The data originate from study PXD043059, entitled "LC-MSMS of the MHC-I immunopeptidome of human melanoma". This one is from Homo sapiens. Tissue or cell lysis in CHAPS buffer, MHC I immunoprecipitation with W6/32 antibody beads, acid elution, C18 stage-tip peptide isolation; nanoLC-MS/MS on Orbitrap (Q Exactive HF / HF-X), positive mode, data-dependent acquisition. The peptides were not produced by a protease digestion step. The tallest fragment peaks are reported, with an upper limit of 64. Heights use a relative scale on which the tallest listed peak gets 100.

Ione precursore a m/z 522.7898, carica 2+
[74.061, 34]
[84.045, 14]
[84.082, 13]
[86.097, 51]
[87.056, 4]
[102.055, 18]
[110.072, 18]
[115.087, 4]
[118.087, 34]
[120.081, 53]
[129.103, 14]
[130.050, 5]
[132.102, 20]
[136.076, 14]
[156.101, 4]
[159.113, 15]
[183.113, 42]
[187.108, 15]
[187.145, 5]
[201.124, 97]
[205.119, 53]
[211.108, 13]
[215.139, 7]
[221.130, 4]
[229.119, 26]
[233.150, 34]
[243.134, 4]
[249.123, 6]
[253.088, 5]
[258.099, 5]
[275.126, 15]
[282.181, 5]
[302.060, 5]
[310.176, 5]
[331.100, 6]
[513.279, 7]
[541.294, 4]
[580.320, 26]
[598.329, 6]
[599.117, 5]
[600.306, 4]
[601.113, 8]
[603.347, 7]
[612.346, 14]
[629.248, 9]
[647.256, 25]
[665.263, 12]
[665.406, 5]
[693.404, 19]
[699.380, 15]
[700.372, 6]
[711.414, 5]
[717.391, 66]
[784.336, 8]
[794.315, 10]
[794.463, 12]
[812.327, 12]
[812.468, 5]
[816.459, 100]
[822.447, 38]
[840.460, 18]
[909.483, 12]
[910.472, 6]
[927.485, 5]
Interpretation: EVVNRIESV
Conf.: secure
Modified residues: none; Mass error: +3.8 ppm; Explained intensity: 59%; Cleavages seen: 7 of 8; Protein: Terminal nucleotidyltransferase 4B (TENT4B, Q8NDF8); Residues: 143-151; Protein's organism: Homo sapiens; Observed mass: 1043.565 Da; Residues whose order the peaks leave open: E1-V2
Identified fragments: immonium E-H2O at 84.045, immonium L/I at 86.097, immonium N at 87.056, a_1 at 102.055, y_1 at 118.087, y_2-H2O at 187.108, a_2 at 201.124, y_2 at 205.119, b_2-H2O at 211.108, internal-IE-CO at 215.139, b_2 at 229.119, internal-IE at 243.134, b_3-H2O at 310.176, internal-NRIE at 513.279, b_5-H2O at 580.320, b_5 at 598.329, y_5 at 603.347, b_6-H2O at 693.404, y_6-H2O at 699.380, b_6 at 711.414, y_6 at 717.391, a_7 at 812.468, y_7 at 816.459, b_7-H2O at 822.447, b_7 at 840.460, b_8-H2O at 909.483, b_8-NH3 at 910.472, b_8 at 927.485